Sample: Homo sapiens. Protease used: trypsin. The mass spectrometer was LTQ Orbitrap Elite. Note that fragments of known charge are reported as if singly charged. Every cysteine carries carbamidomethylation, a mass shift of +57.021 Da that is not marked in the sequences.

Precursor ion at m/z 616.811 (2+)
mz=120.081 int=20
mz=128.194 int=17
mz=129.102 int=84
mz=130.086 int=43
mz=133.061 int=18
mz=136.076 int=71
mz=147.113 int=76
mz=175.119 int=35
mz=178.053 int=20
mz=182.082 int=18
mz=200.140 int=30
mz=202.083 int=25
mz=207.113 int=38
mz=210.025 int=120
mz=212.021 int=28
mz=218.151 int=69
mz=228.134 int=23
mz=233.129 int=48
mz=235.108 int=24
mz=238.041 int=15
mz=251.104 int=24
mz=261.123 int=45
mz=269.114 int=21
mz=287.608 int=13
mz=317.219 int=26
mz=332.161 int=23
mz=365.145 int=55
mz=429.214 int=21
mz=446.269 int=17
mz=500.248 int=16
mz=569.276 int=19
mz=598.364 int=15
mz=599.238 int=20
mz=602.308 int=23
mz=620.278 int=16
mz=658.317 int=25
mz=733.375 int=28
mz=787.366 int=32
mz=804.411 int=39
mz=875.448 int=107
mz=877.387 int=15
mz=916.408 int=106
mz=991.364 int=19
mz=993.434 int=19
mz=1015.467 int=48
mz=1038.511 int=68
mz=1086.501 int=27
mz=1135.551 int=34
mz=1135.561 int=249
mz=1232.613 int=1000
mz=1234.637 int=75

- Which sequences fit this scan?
  PPYAASAEEVAK, probability 99%

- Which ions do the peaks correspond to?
  129.10	y1-H2O+
130.09	y1-NH3+
136.08	immonium Y
147.11	y1+
200.14	y2-H2O+
218.15	y2+
317.22	y3+
332.16	internal-PYA
429.21	b4+
446.27	y4+
500.25	b5+
569.28	b6-H2O+
658.32	b7+
733.38	y7+
787.37	b8+
804.41	y8+
875.45	y9+
916.41	b9+
1015.47	b10+
1038.51	y10+
1086.50	b11+
1135.56	y11+
1232.61	parent+

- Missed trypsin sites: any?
  None were missed.

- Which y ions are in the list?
  y1, y2, y3, y4, y7, y8, y9, y10 and y11.

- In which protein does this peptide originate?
  Constitutive coactivator of PPAR-gamma-like protein 1 (FAM120A, Q9NZB2), residues 1018 to 1029.